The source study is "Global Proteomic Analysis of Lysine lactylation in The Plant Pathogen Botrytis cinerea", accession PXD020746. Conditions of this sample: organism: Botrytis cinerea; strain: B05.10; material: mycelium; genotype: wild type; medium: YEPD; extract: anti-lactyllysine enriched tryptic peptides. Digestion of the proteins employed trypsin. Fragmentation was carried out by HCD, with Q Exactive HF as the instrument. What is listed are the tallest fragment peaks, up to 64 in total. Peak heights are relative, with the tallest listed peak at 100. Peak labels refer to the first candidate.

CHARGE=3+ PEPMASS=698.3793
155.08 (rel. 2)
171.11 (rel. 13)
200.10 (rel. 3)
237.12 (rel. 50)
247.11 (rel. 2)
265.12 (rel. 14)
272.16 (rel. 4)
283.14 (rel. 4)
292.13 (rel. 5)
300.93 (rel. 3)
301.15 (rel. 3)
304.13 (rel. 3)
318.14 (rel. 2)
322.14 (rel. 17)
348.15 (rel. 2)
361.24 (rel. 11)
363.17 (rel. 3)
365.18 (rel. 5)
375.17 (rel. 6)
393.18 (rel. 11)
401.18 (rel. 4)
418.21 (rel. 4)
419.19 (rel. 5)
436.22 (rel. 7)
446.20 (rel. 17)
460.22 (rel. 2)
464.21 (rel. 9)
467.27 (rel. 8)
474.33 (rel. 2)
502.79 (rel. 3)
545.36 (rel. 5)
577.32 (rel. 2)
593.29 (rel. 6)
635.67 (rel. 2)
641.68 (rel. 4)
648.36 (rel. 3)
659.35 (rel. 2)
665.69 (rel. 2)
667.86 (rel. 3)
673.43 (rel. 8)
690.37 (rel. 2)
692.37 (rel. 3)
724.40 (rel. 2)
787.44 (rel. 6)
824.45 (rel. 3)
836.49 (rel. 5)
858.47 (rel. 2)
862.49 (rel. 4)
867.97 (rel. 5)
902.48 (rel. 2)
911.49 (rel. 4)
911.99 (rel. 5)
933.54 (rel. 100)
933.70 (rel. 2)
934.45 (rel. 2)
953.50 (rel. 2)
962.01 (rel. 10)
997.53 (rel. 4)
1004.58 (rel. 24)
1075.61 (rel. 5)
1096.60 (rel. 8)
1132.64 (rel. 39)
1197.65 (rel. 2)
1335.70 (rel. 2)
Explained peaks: b2 = 171.11, b3 = 272.16, y2 = 361.24, y4 = 577.32, y17+++ = 641.68, y5 = 648.36, y11-NH3++ = 659.35, y11++ = 667.86, prec-H2O+++ = 692.37, y12++ = 724.40, y14++ = 824.45, y7 = 862.49, y15++ = 867.97, y16-H2O++ = 902.48, y16++ = 911.49, y16++ 13C = 911.99, y17-NH3++ = 953.50, y17++ = 962.01, b10 = 997.53, y9 = 1096.60, y10 = 1197.65
Top candidate: VATSSSLLHTPHTLASEK[hydroxyisobutyryl]K
Est. probability: 0.50
Also possible: VATSSSLIHTPHTLASEK[hydroxyisobutyryl]K [0.25]; VATSSSLLHTPHTLASEKK[hydroxyisobutyryl] [0.10]
Neutral mass: 2092.116 Da